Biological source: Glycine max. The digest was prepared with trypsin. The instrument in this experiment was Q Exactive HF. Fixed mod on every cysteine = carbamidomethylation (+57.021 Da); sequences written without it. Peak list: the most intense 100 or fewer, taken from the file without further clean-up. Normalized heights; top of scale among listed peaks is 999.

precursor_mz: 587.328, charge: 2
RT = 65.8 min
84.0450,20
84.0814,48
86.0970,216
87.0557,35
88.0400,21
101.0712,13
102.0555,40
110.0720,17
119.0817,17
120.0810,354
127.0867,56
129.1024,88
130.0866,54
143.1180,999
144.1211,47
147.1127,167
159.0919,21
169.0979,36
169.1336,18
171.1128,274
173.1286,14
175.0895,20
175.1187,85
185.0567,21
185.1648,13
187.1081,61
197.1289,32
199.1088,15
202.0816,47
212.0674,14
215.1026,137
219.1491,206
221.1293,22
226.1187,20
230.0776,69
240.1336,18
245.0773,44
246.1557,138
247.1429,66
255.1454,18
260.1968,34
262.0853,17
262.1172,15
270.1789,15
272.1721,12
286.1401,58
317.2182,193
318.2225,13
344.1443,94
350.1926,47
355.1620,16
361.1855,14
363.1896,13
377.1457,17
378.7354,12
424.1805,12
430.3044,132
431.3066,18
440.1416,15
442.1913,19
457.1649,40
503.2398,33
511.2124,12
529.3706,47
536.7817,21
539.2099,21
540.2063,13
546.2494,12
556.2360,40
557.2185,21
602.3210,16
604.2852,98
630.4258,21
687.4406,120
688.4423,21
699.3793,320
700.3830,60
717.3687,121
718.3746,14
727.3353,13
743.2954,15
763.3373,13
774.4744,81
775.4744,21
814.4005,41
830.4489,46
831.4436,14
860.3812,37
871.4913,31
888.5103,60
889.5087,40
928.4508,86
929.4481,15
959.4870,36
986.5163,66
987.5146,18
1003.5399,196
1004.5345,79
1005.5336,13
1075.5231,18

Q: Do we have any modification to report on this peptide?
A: No.

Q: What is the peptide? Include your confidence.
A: AVDNSGTVIGIK
Confidence: 0.99

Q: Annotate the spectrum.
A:
| m/z | ion |
|---|---|
| 84.0814 | imm K-NH3 |
| 86.0970 | imm L/I |
| 87.0557 | imm N |
| 88.0400 | imm D |
| 129.1024 | y1-H2O |
| 130.0866 | y1-NH3 |
| 143.1180 | a2 |
| 144.1211 | a2 isotope |
| 147.1127 | y1 |
| 171.1128 | b2 |
| 187.1081 | internal VD-CO |
| 202.0816 | internal NS |
| 215.1026 | internal VD |
| 230.0776 | internal DN |
| 260.1968 | y2 |
| 270.1789 | internal VIG |
| 286.1401 | b3 |
| 317.2182 | y3 |
| 318.2225 | y3 isotope |
| 378.7354 | y8-H2O^2+ |
| 430.3044 | y4 |
| 431.3066 | y4 isotope |
| 529.3706 | y5 |
| 687.4406 | y7 |
| 688.4423 | y7 isotope |
| 774.4744 | y8 |
| 775.4744 | y8 isotope |
| 871.4913 | y9-NH3 |
| 888.5103 | y9 |
| 889.5087 | y9 isotope |
| 986.5163 | y10-NH3 |
| 987.5146 | y10-NH3 isotope |
| 1003.5399 | y10 |
| 1004.5345 | y10 isotope |
| 1005.5336 | y10 2nd isotope |

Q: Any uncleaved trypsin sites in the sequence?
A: No missed sites.

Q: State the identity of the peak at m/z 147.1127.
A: m/z 147.1127 = y1; the last residue (K), charge 1+.